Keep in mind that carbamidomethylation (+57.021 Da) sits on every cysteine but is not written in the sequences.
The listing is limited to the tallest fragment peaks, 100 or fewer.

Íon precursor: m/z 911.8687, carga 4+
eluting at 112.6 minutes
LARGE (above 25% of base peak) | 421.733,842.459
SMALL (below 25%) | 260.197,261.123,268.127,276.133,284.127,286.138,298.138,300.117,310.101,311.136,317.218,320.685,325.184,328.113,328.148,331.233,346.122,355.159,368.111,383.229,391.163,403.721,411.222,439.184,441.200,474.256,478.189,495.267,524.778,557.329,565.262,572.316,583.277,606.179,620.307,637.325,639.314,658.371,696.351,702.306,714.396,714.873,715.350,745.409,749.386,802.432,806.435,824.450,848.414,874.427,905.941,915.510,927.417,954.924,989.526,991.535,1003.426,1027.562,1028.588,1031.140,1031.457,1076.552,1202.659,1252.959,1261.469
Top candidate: GFADSLEQTNHEKDS(+79.97)ESS(+79.97)NDDTSFPSTPEAIK picked at isotope +1 (prob. 10%); or GFADSLEQTNHEKDSES(+79.97)S(+79.97)NDDTSFPSTPEAIK picked at isotope +1 (prob. 10%); or GFADSLEQTNHEKDS(+79.97)ES(+79.97)SNDDTSFPSTPEAIK picked at isotope +1 (prob. 10%); or GFADSLEQT(+79.97)NHEKDS(+79.97)ESSNDDTSFPSTPEAIK picked at isotope +1 (prob. 5%); or another sequence or form (prob. 65%)
Too few site-determining ions to place the modification firmly.
Explained peaks, taking the likeliest candidate: y2 at 260.197, PST-H2O internal at 268.127, b3 at 276.133, PST internal at 286.138, PEA internal at 298.138, y6-H2O²⁺ at 320.685, TPE internal at 328.148, y3 at 331.233, b4 at 391.163, PEAI internal at 411.222, y8²⁺ at 421.733, b5 at 478.189, y9²⁺ at 495.267, y5 at 557.329, y6 at 658.371, b7-H2O at 702.306, y7 at 745.409, y8-H2O at 824.450, y8 at 842.459, y9 at 989.526, y10 at 1076.552

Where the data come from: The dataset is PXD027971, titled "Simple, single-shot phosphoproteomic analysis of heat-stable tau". Species in the dataset: Macaca mulatta and Rattus norvegicus. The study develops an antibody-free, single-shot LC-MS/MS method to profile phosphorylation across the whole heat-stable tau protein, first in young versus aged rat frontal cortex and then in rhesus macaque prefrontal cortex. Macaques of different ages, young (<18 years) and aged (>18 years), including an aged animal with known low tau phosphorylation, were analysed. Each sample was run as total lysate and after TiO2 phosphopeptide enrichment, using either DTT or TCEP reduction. Sample details: material: dorsolateral prefrontal cortex; time: 19.5 years of age; age group: aged, low tau phosphorylation; extract: heat-stable fraction, TiO2 phosphopeptide enrichment. Enzyme used for proteolysis: trypsin. Instrument = Q Exactive.